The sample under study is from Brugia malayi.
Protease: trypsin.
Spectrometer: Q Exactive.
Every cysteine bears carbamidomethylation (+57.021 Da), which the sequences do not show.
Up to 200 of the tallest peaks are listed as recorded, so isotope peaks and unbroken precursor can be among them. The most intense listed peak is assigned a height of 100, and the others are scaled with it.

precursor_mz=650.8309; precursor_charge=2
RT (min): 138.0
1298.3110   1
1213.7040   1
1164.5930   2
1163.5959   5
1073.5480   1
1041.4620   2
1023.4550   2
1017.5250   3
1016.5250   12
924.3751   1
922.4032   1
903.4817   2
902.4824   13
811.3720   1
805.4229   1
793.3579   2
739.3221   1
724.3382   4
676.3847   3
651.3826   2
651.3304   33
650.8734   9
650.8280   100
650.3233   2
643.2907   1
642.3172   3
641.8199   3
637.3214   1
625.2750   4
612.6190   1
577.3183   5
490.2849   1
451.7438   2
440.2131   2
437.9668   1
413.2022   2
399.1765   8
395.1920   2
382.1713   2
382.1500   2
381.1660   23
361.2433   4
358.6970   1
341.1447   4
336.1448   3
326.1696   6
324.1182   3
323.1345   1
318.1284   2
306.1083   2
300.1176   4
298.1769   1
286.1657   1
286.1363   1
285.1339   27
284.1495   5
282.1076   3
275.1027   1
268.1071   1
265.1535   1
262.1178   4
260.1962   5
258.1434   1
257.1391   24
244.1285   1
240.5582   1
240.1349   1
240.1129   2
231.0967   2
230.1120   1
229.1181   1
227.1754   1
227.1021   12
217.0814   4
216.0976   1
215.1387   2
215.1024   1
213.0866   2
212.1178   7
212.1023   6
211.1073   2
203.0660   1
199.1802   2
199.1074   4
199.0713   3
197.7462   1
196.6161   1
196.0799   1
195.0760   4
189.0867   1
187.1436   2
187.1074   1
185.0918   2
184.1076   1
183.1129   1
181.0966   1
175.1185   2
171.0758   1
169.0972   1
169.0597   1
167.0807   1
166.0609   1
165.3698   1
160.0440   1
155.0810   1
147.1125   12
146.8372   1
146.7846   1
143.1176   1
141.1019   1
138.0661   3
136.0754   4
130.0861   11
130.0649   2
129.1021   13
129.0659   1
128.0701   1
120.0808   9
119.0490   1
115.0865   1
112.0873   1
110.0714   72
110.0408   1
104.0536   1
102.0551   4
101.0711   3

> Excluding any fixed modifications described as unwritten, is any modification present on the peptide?
No.

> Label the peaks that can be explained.
  147.11 y1 +K
  260.20 y2 +L
  361.24 y3 +T
  490.28 y4 +E
  577.32 y5 +S
  676.38 y6 +V
  805.42 y7 +E
  902.48 y8 +P
  451.74 y8(2+)
  1016.53 y9 +N
  1163.60 y10 +F
  285.13 b2 +HF
  399.18 b3 +N
  625.28 b5 +PE
  724.34 b6 +V
  811.37 b7 +S
  1041.46 b9 +ET
  129.10 y1-18
  130.09 y1-17
  381.17 b3-18
  382.15 b3-17
  793.36 b7-18
  922.40 b8-18
  1023.46 b9-18
  257.14 a2
  641.82 precursor-18(2+)
  642.32 precursor-17(2+)
  650.83 precursor(2+)
  169.10 internal-VS-18
  184.11 internal-NP-28
  187.11 internal-VS
  187.14 internal-TL-28
  189.09 internal-SE-28
  199.07 internal-SE-18
  199.11 internal-PE-28
  211.11 internal-EV-18
  212.10 internal-NP
  213.09 internal-ET-18
  215.14 internal-TL
  217.08 internal-SE
  227.10 internal-PE
  229.12 internal-EV
  231.10 internal-ET
  262.12 internal-FN
  300.12 internal-SET-18
  318.13 internal-SET
  323.13 internal-NPE-18
  326.17 internal-PEV
  341.14 internal-NPE
  413.20 internal-PEVS
  440.21 internal-NPEV
  643.29 internal-PEVSET
  102.06 imm. E
  110.07 imm. H
  120.08 imm. F
  258.14 a2 M+1
  286.14 b2 M+1
  382.17 b3-18 M+1
  651.33 precursor(2+) M+1
  903.48 y8 M+1
  1017.53 y9 M+1
  1164.59 y10 M+1

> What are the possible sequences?
HFNPEVSETLK (near certain)